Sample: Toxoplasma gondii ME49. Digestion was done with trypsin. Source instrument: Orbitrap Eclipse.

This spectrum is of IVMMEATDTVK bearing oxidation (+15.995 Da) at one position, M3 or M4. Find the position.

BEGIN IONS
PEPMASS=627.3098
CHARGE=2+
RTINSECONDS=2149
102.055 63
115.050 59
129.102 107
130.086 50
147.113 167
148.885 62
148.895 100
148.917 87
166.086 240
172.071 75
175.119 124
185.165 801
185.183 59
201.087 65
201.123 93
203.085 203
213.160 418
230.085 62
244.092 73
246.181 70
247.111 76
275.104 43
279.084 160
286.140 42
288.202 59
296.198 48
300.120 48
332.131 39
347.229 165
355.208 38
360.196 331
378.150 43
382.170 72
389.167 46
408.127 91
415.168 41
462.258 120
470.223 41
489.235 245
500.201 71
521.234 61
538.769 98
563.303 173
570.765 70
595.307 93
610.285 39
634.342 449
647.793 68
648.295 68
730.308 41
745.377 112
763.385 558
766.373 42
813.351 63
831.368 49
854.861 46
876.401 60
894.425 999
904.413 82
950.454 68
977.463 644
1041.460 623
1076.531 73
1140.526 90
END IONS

The fragment evidence, b3 at 360.196 and y8 at 894.425, agrees with M3 but not with M4. The site of modification is M3; the peptide is IVM[+15.9949]MEATDTVK.

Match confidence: 99%
Annotated peaks: 102.055 is imm E, 129.102 is y1-H2O, 130.086 is y1-NH3, 147.113 is y1, 185.165 is a2, 201.087 is int(EA), 201.123 is int(TV), 213.160 is b2, 246.181 is y2, 247.111 is int(VM[+15.9949]), 279.084 is int(M[+15.9949]M), 296.198 is b3-CH4SO, 347.229 is y3, 360.196 is b3, 378.150 is int(VM[+15.9949]M), 389.167 is int(ATDT), 408.127 is int(M[+15.9949]ME), 462.258 is y4, 489.235 is y9-CH4SO²⁺, 521.234 is y9²⁺, 538.769 is y10-CH4SO²⁺, 563.303 is y5, 570.765 is y10²⁺, 595.307 is precursor-CH4SO²⁺, 634.342 is y6, 745.377 is y7-H2O, 763.385 is y7, 894.425 is y8, 977.463 is y9-CH4SO, 1041.460 is y9, 1076.531 is y10-CH4SO, 1140.526 is y10